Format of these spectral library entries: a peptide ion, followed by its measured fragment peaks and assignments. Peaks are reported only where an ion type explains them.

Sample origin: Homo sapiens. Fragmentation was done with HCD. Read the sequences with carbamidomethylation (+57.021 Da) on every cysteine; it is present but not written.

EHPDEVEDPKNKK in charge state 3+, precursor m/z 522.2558
```text
peak(102.054, 7) a1;
peak(110.071, 16) imm(H);
peak(129.102, 51) y1-H2O;
peak(130.086, 12) y1-NH3;
peak(147.113, 14) y1;
peak(213.087, 10) internal-PD;
peak(239.114, 16) a2;
peak(249.098, 44) b2-H2O;
peak(267.108, 78) b2;
peak(307.703, 100) y5^2;
peak(342.129, 22) internal-PDE;
peak(389.248, 10) y3;
peak(441.200, 7) internal-PDEV;
peak(468.289, 7) internal-PKNK;
peak(516.249, 20) prec-H2O^3;
peak(517.343, 7) y4;
peak(601.301, 9) y10^2;
peak(608.232, 8) b5;
peak(614.399, 35) y5;
peak(640.826, 18) y11-H2O^2;
peak(649.832, 97) y11^2;
peak(685.265, 29) internal-PDEVED;
peak(729.425, 9) y6;
peak(858.467, 15) y7;
peak(933.365, 12) b8-H2O;
peak(951.367, 16) b8;
peak(1201.600, 7) y10
```
Confidence in the match: 0.99

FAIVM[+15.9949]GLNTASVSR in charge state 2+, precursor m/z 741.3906
```text
peak(120.081, 17) imm(F);
peak(175.119, 10) y1;
peak(191.118, 14) a2;
peak(219.113, 57) b2;
peak(247.110, 10) internal-VM[+15.9949];
peak(262.151, 11) y2;
peak(332.197, 46) b3;
peak(360.194, 6) internal-IVM[+15.9949];
peak(448.252, 14) y4;
peak(519.289, 12) y5;
peak(526.263, 9) y10^2;
peak(575.799, 10) y11^2;
peak(620.335, 15) y6;
peak(734.378, 40) y7;
peak(847.463, 17) y8;
peak(904.483, 100) y9;
peak(987.520, 37) y10-CH4SO;
peak(1051.520, 58) y10;
peak(1086.591, 23) y11-CH4SO;
peak(1150.590, 31) y11
```
Confidence in the match: 0.99

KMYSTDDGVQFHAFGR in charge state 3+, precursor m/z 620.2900
```text
peak(110.072, 27) imm(H);
peak(120.081, 30) imm(F);
peak(136.076, 32) imm(Y);
peak(175.119, 21) y1;
peak(232.140, 28) y2;
peak(267.116, 30) internal-MY-CO;
peak(294.156, 25) y5^2;
peak(295.111, 13) internal-MY;
peak(367.690, 14) y6^2;
peak(379.209, 50) y3;
peak(423.207, 33) b3;
peak(450.246, 100) y4;
peak(509.764, 29) y9^2;
peak(567.279, 17) y10^2;
peak(587.305, 98) y5;
peak(614.611, 16) prec-NH3^3;
peak(675.314, 32) y12^2;
peak(718.827, 34) y13^2;
peak(734.372, 90) y6;
peak(800.363, 51) y14^2;
peak(845.404, 15) y7-NH3;
peak(862.431, 82) y7;
peak(865.891, 16) y15^2;
peak(898.360, 27) b8;
peak(1018.524, 37) y9;
peak(1133.545, 15) y10;
peak(1248.574, 15) y11
```
Confidence in the match: 0.99

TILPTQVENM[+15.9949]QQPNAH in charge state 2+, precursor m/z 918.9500
```text
peak(156.078, 18) y1;
peak(187.145, 53) a2;
peak(215.140, 91) b2;
peak(227.114, 9) y2;
peak(283.141, 9) internal-PNA;
peak(309.155, 10) internal-PTQ-H2O;
peak(327.167, 14) internal-PTQ;
peak(328.223, 11) b3;
peak(426.238, 12) internal-PTQV;
peak(438.212, 100) y4;
peak(549.247, 9) y5-NH3;
peak(746.828, 13) y13-NH3^2;
peak(755.345, 87) y13^2;
peak(811.889, 16) y14^2;
peak(955.422, 13) y8;
peak(1084.434, 22) y9;
peak(1183.527, 13) y10;
peak(1509.666, 33) y13
```
Confidence in the match: 0.99

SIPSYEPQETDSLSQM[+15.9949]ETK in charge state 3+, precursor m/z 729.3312
```text
peak(101.072, 14) imm(Q);
peak(102.055, 18) imm(E);
peak(129.102, 19) y1-H2O;
peak(130.086, 11) y1-NH3;
peak(136.076, 22) imm(Y);
peak(147.113, 27) y1;
peak(173.129, 100) a2;
peak(185.092, 11) internal-PS;
peak(201.124, 30) b2;
peak(226.119, 20) internal-PQ;
peak(248.160, 10) y2;
peak(251.101, 12) internal-SY;
peak(348.155, 14) internal-PSY;
peak(355.161, 15) internal-EPQ;
peak(477.198, 60) internal-PSYE;
peak(571.232, 10) internal-PQETD;
peak(652.294, 10) y5;
peak(675.334, 14) y6-CH4SO;
peak(702.311, 17) internal-PSYEPQ;
peak(739.329, 63) y6;
peak(755.341, 17) y13^2;
peak(852.410, 10) y7;
peak(939.445, 22) y8;
peak(993.430, 15) y17^2;
peak(1054.479, 19) y9;
peak(1155.513, 13) y10;
peak(1509.663, 12) y13
```
Confidence in the match: 0.99

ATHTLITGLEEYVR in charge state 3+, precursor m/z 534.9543
```text
peak(136.076, 11) imm(Y);
peak(143.118, 11) internal-GL-CO;
peak(171.112, 6) internal-GL;
peak(175.119, 29) y1;
peak(215.139, 8) internal-TL;
peak(243.134, 5) internal-LE;
peak(257.161, 5) y2-NH3;
peak(259.092, 5) internal-EE;
peak(274.187, 12) y2;
peak(393.186, 8) b4-H2O;
peak(411.199, 13) b4;
peak(437.250, 40) y3;
peak(496.286, 6) a5;
peak(506.271, 19) b5-H2O;
peak(524.282, 20) b5;
peak(548.276, 5) y4-H2O;
peak(566.292, 67) y4;
peak(619.354, 6) b6-H2O;
peak(637.365, 15) b6;
peak(677.323, 16) y5-H2O;
peak(695.334, 100) y5;
peak(720.404, 5) b7-H2O;
peak(777.424, 25) b8-H2O;
peak(795.434, 25) b8;
peak(808.416, 10) y6;
peak(865.439, 28) y7;
peak(908.525, 7) b9;
peak(966.483, 10) y8
```
Confidence in the match: 0.99